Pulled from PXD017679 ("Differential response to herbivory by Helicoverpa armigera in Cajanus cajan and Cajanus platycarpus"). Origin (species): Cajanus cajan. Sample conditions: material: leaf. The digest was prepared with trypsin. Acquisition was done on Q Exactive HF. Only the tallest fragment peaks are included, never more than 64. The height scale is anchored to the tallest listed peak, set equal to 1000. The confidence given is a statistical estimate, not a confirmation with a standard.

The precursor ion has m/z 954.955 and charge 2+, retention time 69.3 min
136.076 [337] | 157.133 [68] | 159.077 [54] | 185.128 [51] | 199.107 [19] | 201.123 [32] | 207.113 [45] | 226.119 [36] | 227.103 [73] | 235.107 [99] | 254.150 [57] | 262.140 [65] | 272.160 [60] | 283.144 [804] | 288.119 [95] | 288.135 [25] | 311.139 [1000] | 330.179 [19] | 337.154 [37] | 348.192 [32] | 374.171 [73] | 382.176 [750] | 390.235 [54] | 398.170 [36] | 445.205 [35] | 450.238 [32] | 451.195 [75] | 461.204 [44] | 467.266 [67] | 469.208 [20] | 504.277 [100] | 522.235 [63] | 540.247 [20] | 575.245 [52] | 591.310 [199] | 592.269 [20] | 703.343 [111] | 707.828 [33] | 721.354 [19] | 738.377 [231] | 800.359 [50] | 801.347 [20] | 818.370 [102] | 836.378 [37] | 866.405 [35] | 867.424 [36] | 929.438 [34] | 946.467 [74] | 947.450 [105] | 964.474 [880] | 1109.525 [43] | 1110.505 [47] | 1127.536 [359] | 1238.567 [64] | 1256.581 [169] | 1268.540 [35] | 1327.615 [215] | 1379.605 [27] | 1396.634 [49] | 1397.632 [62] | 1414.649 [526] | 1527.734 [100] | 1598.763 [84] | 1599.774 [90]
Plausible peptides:
* FYAISAEYPEFSNKDK (firm)
Modifications: none
Chemical formula: C89H125N19O28
Theoretical neutral mass: 1907.8941 Da
Matched intensity: 91%
Cleavages seen: 13 of 15
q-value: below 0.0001
Species: Cajanus cajan
Peak identities: 136.076 [Y immonium] | 157.133 [int. AI-CO] | 159.077 [int. SA] | 185.128 [int. AI] | 199.107 [int. PE-CO] | 201.123 [int. IS] | 207.113 [int. YA-CO] | 227.103 [int. PE] | 235.107 [int. YA] | 254.150 [int. AIS-H2O] | 262.140 [y2] | 272.160 [int. AIS] | 283.144 [a2] | 288.119 [int. SAE] | 311.139 [b2] | 330.179 [int. SNK] | 348.192 [int. YAI] | 374.171 [int. PEF] | 382.176 [b3] | 390.235 [y3] | 445.205 [int. SNKD] | 461.204 [int. AEYP] | 504.277 [y4] | 575.245 [int. PEFSN] | 591.310 [y5] | 703.343 [int. PEFSNK] | 707.828 [y12^2] | 721.354 [y6-NH3] | 738.377 [y6] | 867.424 [y7] | 946.467 [y8-H2O] | 947.450 [y8-NH3] | 964.474 [y8] | 1109.525 [y9-H2O] | 1110.505 [y9-NH3] | 1127.536 [y9] | 1238.567 [y10-H2O] | 1256.581 [y10] | 1327.615 [y11] | 1396.634 [y12-H2O] | 1397.632 [y12-NH3] | 1414.649 [y12] | 1527.734 [y13] | 1598.763 [y14] | 1599.774 [y14 iso1]